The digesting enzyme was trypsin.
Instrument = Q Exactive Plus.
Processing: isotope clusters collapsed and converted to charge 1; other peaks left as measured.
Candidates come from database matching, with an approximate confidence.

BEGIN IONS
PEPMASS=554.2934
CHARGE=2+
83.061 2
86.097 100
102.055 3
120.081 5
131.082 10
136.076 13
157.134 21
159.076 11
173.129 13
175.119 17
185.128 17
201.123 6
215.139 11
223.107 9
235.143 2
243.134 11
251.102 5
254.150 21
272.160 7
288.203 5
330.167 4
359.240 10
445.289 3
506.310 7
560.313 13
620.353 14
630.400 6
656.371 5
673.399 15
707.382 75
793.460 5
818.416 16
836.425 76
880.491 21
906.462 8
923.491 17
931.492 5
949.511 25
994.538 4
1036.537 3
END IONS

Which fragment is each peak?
{"175.119": "y1+", "288.203": "y2+", "359.240": "y3+", "506.310": "y4+", "620.353": "y5+", "707.382": "y6+", "836.425": "y7+", "949.511": "y8+", "1036.537": "y9+", "159.076": "b2+", "272.160": "b3+", "818.416": "y7-H2O+", "931.492": "y8-H2O+", "254.150": "b3-H2O+", "131.082": "a2+", "157.134": "int. AL-CO", "173.129": "int. SL-CO", "185.128": "int. AL", "201.123": "int. SL", "215.139": "int. LE-CO", "243.134": "int. LE", "330.167": "int. SLE", "86.097": "L/I immonium", "102.055": "E immonium", "120.081": "F immonium"}

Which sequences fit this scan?
ASLESNFALR
Confidence: near certain